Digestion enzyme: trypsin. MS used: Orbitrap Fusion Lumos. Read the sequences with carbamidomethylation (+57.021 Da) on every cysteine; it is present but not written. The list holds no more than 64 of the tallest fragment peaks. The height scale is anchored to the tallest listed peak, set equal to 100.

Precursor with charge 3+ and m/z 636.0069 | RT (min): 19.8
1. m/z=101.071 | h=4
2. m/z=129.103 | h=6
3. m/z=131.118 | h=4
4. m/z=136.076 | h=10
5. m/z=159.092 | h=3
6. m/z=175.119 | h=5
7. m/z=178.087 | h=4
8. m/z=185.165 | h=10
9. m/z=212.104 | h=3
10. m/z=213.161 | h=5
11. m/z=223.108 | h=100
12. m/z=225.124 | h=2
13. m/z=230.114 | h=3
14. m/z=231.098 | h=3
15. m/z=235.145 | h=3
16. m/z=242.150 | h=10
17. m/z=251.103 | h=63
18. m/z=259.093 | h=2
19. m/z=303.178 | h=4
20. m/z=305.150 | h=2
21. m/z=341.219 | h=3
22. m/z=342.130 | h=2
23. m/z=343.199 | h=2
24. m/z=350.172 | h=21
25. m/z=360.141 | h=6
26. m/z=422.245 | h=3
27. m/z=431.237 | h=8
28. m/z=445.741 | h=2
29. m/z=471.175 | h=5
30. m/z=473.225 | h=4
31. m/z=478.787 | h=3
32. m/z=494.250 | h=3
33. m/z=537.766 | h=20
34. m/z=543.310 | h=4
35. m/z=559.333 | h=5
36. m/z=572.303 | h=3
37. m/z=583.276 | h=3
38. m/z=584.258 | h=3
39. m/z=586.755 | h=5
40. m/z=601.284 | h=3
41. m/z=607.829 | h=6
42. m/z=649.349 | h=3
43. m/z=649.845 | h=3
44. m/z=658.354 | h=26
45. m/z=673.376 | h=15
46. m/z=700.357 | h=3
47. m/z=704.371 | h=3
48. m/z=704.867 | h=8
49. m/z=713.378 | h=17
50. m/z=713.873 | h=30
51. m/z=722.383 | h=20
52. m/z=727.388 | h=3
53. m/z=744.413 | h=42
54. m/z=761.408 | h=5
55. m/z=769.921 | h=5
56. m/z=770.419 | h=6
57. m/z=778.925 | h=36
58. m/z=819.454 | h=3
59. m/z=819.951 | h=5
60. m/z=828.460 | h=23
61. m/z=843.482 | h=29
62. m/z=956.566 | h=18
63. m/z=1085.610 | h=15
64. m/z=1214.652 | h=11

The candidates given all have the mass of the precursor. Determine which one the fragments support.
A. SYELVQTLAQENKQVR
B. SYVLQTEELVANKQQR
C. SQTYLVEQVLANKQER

Chosen: B (SYVLQTEELVANKQQR). Matched b and y ions stand at 5 for A, 20 for B and 5 for C.

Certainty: high
Fragment assignments:
101.071	imm(Q)
136.076	imm(Y)
175.119	y(1)
185.165	internal VL-CO
212.104	internal QT-H2O
213.161	internal VL
223.108	a(2)
230.114	internal QT
231.098	internal TE
242.150	internal LQ
251.103	b(2)
259.093	internal EE
303.178	y(2)
341.219	internal VLQ
342.130	internal TEE-H2O
343.199	internal LQT
350.172	b(3)
360.141	internal TEE
422.245	y(7)²⁺
431.237	y(3)
473.225	internal TEEL
478.787	y(8)²⁺
543.310	y(9)²⁺
559.333	y(4)
607.829	y(10)²⁺
649.349	y(11)-H2O²⁺
649.845	y(11)-NH3²⁺
658.354	y(11)²⁺
673.376	y(5)
713.378	y(12)-H2O²⁺
713.873	y(12)-NH3²⁺
722.383	y(12)²⁺
727.388	y(6)-NH3
744.413	y(6)
769.921	y(13)-H2O²⁺
770.419	y(13)-NH3²⁺
778.925	y(13)²⁺
819.454	y(14)-H2O²⁺
819.951	y(14)-NH3²⁺
828.460	y(14)²⁺
843.482	y(7)
956.566	y(8)
1085.610	y(9)
1214.652	y(10)